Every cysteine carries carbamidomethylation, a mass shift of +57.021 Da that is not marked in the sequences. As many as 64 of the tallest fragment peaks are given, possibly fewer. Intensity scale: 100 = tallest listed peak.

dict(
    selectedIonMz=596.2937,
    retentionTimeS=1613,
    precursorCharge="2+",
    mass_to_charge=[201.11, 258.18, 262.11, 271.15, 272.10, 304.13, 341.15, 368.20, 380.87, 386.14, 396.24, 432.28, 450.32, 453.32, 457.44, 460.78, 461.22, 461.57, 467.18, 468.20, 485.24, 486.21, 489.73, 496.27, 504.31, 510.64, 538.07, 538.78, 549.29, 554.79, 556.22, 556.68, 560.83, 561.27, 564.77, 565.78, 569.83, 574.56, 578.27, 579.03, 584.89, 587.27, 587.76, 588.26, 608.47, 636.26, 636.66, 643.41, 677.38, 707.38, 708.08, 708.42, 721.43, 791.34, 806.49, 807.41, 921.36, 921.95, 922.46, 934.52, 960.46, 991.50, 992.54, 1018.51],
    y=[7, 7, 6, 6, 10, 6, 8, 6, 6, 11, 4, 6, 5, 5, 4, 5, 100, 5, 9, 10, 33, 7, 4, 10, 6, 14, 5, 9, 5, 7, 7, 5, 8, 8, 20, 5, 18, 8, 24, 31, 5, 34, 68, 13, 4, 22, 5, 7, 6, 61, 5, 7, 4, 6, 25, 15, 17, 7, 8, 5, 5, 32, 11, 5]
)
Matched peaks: 262.11 = y2 +DK | 549.29 = y5 +SSL | 636.26 = y6 +S | 707.38 = y7 +A | 806.49 = y8 +V | 934.52 = y10 +GA | 991.50 = y11 +G | 496.27 = y11++ | 560.83 = y12++ +E | 201.11 = b2 +AE | 258.18 = b3 +G | 386.14 = b5 +GA | 485.24 = b6 +V | 556.22 = b7 +A | 643.41 = b8 +S | 368.20 = b5-H2O | 467.18 = b6-H2O | 468.20 = y10++ or b6-NH3 | 587.76 = prec-H2O++ | 486.21 = b6 iso1 | 807.41 = y8 iso1 | 992.54 = y11 iso1
Proposed peptides: {"AEGGAVASSSLDK": 0.99}
Modifications: none; Error: -4.2 ppm; Share of listed intensity explained: 44%; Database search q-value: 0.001; Species: Prymnesium parvum; Observed mass: 1190.573 Da

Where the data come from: The biological material was derived from Prymnesium parvum. Experimental condition: strain: 12B1; material: lyophilized cell pellet; extract: tryptic peptides (urea/SDS lysate). Protease for the digest: trypsin. Fragmentation: CID; instrument: Orbitrap Fusion. Low-resolution MS/MS; allow 0.5 m/z on fragment masses.